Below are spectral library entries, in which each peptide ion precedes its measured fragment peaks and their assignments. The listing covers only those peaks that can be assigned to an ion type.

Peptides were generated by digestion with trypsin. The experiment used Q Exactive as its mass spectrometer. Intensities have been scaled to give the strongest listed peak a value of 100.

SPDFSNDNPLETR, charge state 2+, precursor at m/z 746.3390
157.10 23 a2
157.11 2 y1-18
167.08 1 b2-18
175.12 11 y1
183.15 4 internal PL-28
185.09 21 b2
207.11 1 internal FS-28
211.14 3 internal PL
213.09 41 internal PD
230.08 2 internal ND
235.11 14 internal FS
263.10 3 internal DF
276.17 43 y2
282.11 20 b3-18
300.12 56 b3
317.11 1 internal SND
325.18 1 internal NPL
340.19 6 internal PLE
360.15 6 internal PDF
387.20 1 y3-18
388.18 1 y3-17
405.21 8 y3
419.19 13 a4
429.17 5 b4-18
447.19 5 b4
516.21 2 b5-18
518.29 4 y4
597.34 2 y5-18
598.32 9 y5-17
615.34 64 y5
711.38 2 y6-18
712.36 8 y6-17
729.39 78 y6
844.42 30 y7
958.45 39 y8
1045.49 100 y9
1174.54 3 y10-18
1192.55 46 y10
1290.57 5 y11-17
1307.58 39 y11
P(correct): 0.99

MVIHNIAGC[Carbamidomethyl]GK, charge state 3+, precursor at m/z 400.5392
186.12 11 y2-18
187.11 4 y2-17
200.14 12 internal NI-28
203.12 54 a2
204.14 33 y2
218.06 6 internal GC[Carbamidomethyl]
223.16 12 internal IH-28
228.13 10 internal NI
231.12 6 b2
251.15 49 internal IH
252.11 36 internal HN
289.10 10 internal AGC[Carbamidomethyl]
347.14 4 y3-17
350.22 16 internal VIH
364.16 27 y3
420.19 5 y8-17(2+)
421.19 71 y4
436.23 6 internal HNIA
464.26 8 internal VIHN
481.26 5 b4
492.22 100 y5
595.30 8 b5
605.31 43 y6
702.32 15 y7-17
719.35 83 y7
856.40 76 y8
P(correct): 0.99

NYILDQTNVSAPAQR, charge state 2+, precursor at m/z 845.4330
175.12 13 y1
250.12 100 a2
278.11 57 b2
391.20 62 b3
471.27 58 y4
629.34 62 y6
728.41 17 y7
842.45 22 y8
943.49 26 y9
1071.55 22 y10
1186.59 26 y11
1299.66 57 y12
P(correct): 0.99